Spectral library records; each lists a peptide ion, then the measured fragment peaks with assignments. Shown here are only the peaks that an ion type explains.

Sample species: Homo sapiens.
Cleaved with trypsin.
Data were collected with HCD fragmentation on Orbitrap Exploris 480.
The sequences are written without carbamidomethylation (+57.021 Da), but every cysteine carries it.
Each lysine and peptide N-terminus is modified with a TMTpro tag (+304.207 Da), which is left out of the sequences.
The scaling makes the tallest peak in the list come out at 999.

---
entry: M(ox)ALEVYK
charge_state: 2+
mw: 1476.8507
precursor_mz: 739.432
peaks:
  136.0755: 270  # immonium Y
  305.2139: 600  # tag ion
  451.3187: 762  # y1
  459.2888: 82  # b2-CH4SO
  523.2869: 97  # b2
  572.3730: 82  # b3-CH4SO
  614.3835: 259  # y2
  636.3712: 110  # b3
  701.4156: 257  # b4-CH4SO
  707.4323: 999  # precursor-CH4SO++
  765.4127: 134  # b4
  800.4824: 175  # b5-CH4SO
  842.4935: 157  # y4
  864.4751: 98  # b5
  963.5405: 138  # b6-CH4SO
  1026.6116: 97  # y6
Confidence: confident, 99%